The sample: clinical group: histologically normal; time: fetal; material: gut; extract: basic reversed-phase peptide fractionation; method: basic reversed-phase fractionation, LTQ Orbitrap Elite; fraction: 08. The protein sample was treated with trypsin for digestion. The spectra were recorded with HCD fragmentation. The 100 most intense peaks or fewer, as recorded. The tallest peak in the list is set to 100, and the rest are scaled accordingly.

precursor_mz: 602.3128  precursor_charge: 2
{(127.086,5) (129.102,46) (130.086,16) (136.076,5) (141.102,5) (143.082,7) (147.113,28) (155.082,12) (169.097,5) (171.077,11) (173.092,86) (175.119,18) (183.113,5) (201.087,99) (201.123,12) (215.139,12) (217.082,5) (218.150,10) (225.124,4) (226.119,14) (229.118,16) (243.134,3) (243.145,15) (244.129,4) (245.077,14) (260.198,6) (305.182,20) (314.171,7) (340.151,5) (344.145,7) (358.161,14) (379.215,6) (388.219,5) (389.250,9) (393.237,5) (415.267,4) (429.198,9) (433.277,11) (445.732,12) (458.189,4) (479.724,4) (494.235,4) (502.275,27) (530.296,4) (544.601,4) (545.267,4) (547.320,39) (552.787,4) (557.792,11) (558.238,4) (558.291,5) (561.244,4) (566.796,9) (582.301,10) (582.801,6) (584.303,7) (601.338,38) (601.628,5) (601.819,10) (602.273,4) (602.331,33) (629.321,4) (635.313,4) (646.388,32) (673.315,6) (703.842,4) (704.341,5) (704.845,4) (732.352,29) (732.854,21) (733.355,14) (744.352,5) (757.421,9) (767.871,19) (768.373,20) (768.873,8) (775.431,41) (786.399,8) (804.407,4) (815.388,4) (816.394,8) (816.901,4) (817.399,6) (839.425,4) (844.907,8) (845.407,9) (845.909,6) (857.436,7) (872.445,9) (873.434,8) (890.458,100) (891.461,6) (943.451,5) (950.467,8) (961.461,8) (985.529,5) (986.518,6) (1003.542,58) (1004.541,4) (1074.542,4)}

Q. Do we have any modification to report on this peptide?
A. No reportable modification.

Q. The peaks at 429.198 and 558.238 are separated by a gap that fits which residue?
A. The gap comes to 129.040. The residue that fits is glutamate (E), residue mass 129.043.

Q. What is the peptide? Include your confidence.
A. AELDEVNKSAK (0.99)

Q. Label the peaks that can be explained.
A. 147.113 is y1; 218.150 is y2; 305.182 is y3; 433.277 is y4; 547.320 is y5; 646.388 is y6; 775.431 is y7; 388.219 is y7^2+; 890.458 is y8; 445.732 is y8^2+; 1003.542 is y9; 502.275 is y9^2+; 566.796 is y10^2+; 201.087 is b2; 314.171 is b3; 429.198 is b4; 558.238 is b5; 129.102 is y1-18; 130.086 is y1-17; 201.123 is y2-17; 415.267 is y4-18; 530.296 is y5-17; 757.421 is y7-18; 379.215 is y7-18^2+; 872.445 is y8-18; 873.434 is y8-17; 985.529 is y9-18; 986.518 is y9-17; 557.792 is y10-18^2+; 173.092 is a2; 215.139 is int. EL-28; 217.082 is int. DE-28; 225.124 is int. EL-18; 229.118 is int. LD; 243.134 is int. EL; 243.145 is int. NK; 245.077 is int. DE; 340.151 is int. ELD-18; 344.145 is int. DEV; 358.161 is int. ELD; 458.189 is int. DEVN; 558.291 is y10-18^2+ M+1; 891.461 is y8 M+1; 1004.541 is y9 M+1

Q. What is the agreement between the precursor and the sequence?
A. Error -2.7 ppm vs. calculated m/z 602.3144.

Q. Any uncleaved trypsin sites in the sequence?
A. 1 skipped, after K8.

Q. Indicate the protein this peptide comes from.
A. Lamin-B2 (LMNB2, Q03252), residues 126 to 136.